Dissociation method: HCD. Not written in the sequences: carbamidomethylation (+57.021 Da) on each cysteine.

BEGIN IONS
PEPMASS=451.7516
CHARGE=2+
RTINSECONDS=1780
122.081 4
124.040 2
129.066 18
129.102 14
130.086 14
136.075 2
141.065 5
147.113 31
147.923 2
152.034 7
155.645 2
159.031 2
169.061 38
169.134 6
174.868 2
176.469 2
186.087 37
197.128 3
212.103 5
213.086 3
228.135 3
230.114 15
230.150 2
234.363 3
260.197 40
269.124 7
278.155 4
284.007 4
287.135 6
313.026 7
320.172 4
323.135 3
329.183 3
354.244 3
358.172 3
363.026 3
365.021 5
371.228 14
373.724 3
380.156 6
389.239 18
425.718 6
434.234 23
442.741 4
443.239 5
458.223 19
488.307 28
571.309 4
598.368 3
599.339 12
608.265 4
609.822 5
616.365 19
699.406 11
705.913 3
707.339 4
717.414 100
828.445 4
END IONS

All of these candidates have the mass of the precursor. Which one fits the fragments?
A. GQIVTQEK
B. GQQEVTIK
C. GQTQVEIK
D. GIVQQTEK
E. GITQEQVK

C (GQTQVEIK). Matched b and y ions by option: 3 for A, 4 for B, 8 for C, 1 for D and 1 for E.

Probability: 99%
Annotated peaks: [(717.41, "y6"), (260.20, "y2"), (169.06, "b2-NH3"), (186.09, "b2"), (147.11, "y1"), (488.31, "y4"), (616.37, "y5"), (458.22, "int(TQVE)"), (389.24, "y3"), (230.11, "int(QT)"), (129.10, "y1-H2O"), (130.09, "y1-NH3"), (371.23, "y3-H2O"), (599.34, "y5-NH3"), (699.41, "y6-H2O"), (269.12, "b3-H2O"), (287.14, "b3"), (443.24, "precursor-NH3 2+"), (212.10, "int(QT-H2O)"), (828.45, "y7-NH3"), (442.74, "precursor-H2O 2+"), (358.17, "int(QTQ)"), (228.14, "int(QV)"), (329.18, "int(TQV)")]